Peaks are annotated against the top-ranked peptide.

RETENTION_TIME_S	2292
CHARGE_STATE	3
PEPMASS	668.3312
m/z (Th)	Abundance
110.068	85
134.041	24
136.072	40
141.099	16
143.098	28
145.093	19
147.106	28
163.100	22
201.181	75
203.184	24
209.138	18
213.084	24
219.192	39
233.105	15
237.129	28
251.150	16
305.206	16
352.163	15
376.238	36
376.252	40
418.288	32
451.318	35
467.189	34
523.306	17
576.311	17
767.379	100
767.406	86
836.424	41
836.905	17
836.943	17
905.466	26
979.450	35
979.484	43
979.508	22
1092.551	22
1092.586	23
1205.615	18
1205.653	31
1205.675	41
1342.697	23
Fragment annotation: 376.252 b1; 767.379 b4; 979.484 b6; 1092.551 b7; 1205.653 b8; 1342.697 b9; 836.424 b12++; 352.163 HVD internal; 467.189 HVDD internal
Peptide: (itraq8)-AFEDPDIIHVDDVVD
Probability correct: 0.99
Modifications: an iTRAQ 8-plex tag on the N-terminus; Formula: C82[13C]7H135N20[15N]O31; Precursor error: -6.0 ppm; Matched intensity: 27%; Backbone bonds with an ion: 7 of 14; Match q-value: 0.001; Protein: Obg-like ATPase 1 (Ahy_B04g069871, A0A444ZDX5); Position in protein: 128-142; Measured neutral mass: 2001.972 Da; Cleavage: one end was not made by the enzyme; Order taken from the database: F2-D4, P5-D6, V10-D12, V13-D15

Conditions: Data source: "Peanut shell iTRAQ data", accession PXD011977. Material from Arachis hypogaea was analysed. Recorded for this sample: run type: fraction series; material: shell; extract: high-pH reversed-phase peptide fraction; itraq channels: mixed treatment conditions. The enzyme used for digestion was trypsin. Spectra from TripleTOF 5600.